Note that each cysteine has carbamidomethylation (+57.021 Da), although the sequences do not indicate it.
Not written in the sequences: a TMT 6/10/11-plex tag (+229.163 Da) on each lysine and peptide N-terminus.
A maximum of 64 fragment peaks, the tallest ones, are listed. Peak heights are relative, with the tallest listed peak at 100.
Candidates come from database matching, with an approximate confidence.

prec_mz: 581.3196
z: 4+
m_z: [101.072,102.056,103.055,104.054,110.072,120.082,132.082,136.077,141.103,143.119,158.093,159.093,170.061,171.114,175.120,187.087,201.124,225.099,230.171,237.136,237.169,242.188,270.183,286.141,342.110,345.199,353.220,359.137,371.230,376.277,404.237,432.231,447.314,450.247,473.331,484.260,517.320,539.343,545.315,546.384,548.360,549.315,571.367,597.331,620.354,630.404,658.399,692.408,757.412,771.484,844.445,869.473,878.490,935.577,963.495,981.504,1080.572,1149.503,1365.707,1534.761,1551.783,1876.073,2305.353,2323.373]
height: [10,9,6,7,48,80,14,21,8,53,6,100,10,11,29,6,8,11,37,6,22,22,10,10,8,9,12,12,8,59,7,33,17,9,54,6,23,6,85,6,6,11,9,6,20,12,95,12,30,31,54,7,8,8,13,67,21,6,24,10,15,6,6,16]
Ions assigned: [(175.120, "y1 +R"), (450.247, "y3 +QF"), (549.315, "y4 +V"), (620.354, "y5 +A"), (757.412, "y6 +H"), (844.445, "y7 +S"), (981.504, "y8 +H"), (1080.572, "y9 +V"), (597.331, "y10++ +I"), (1365.707, "y12 +GD"), (1551.783, "y13 +W"), (345.199, "b1 +D"), (432.231, "b2 +S"), (545.315, "b3 +L"), (658.399, "b4 +L"), (771.484, "b5 +L"), (158.093, "y1-NH3"), (963.495, "y8-H2O"), (1534.761, "y13-NH3"), (404.237, "a2"), (517.320, "a3"), (630.404, "a4"), (143.119, "int AV-CO"), (171.114, "int AV"), (201.124, "int SL"), (225.099, "int HS"), (237.136, "int VH"), (286.141, "int GDI"), (359.137, "int WGD"), (101.072, "immonium Q"), (110.072, "immonium H"), (120.082, "immonium F"), (159.093, "immonium W"), (230.171, "tag ion")]
Matches:
1) DSLLLWGDIVHSHAVQFR (99%)
Mods: only the fixed ones
Calculated monoisotopic mass: 2321.2483 Da
Mass error: +0.4 ppm
Intensity explained: 72%
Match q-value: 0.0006
From protein: MBL fold metallo-hydrolase (H16_B0067, Q0K551)
Residues: 264-281
Protein's organism: Cupriavidus necator

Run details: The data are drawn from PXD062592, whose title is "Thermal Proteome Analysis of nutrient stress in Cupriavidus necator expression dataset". Organism of origin: Cupriavidus necator H16. Recorded for this sample: strain: H16; material: cells. The digest was prepared with trypsin. Spectra were acquired on Q Exactive. Peaks come from MaxQuant's processed lists, in which most multiply charged fragments are given as 1+.